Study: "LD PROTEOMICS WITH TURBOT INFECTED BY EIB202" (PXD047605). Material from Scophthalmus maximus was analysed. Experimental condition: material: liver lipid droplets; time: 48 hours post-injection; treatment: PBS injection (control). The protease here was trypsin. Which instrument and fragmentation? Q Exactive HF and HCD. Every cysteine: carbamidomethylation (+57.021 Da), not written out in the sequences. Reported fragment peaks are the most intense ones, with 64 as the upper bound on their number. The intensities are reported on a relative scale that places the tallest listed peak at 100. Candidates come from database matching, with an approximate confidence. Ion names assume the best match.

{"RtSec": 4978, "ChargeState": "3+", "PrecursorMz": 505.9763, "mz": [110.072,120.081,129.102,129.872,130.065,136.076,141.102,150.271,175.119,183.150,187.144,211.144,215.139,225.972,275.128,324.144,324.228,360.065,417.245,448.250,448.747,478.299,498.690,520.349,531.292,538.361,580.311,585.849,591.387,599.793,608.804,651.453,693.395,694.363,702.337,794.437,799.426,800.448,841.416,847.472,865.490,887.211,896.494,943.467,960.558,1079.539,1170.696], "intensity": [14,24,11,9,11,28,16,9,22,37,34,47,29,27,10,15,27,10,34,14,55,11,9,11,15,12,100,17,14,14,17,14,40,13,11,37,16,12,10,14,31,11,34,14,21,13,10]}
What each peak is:
| m/z | ion |
|---|---|
| 175.119 | y1 +R |
| 417.245 | y3 +LE |
| 580.311 | y4 +Y |
| 693.395 | y5 +L |
| 794.437 | y6 +T |
| 215.139 | b2 +IT |
| 538.361 | b5 +LPL |
| 847.472 | y7-H2O |
| 960.558 | y8-H2O |
| 1170.696 | y10-H2O |
| 585.849 | y10-H2O^2 |
| 520.349 | b5-H2O |
| 187.144 | a2 |
| 183.150 | int. LP-CO |
| 211.144 | int. LP |
| 324.228 | int. LPL |
| 136.076 | immonium Y |
Likeliest peptide: ITLPLIATLYLER, 99%
PTMs: none
Mass error: -0.1 ppm
Intensity explained: 52%
Backbone bonds with an ion: 7 of 12
Order not shown by the fragments: I1-T2, L3-L5, I6-A7, L11-E12